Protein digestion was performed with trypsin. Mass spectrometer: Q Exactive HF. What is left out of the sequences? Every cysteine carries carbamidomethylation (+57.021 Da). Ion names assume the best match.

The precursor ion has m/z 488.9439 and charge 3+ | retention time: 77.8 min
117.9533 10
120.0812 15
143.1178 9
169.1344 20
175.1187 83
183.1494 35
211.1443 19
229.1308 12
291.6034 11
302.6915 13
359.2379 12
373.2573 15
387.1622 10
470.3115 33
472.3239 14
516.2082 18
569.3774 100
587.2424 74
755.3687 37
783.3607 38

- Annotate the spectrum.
  175.1187 [y1 +R] | 359.2379 [y3 +LA] | 472.3239 [y4 +I] | 569.3774 [y5 +P] | 387.1622 [b3 +RDD] | 516.2082 [b4 +E] | 587.2424 [b5 +A] | 783.3607 [b7 +PV] | 229.1308 [y2-NH3] | 755.3687 [a7] | 183.1494 [internal-IP-CO] | 211.1443 [internal-IP]

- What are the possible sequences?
  RDDEAPVIPILAR
Confidence in the match: 0.99

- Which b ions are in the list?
  b3, b4, b5 and b7.

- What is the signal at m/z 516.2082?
  The signal at m/z 516.2082 is annotated b4: the first 4 residues (RDDE), charge 1+.

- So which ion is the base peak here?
  The ion at m/z 569.3774 is y5, corresponding to the last 5 residues (PILAR), charge 1+.

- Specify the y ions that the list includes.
  y1, y3, y4 and y5.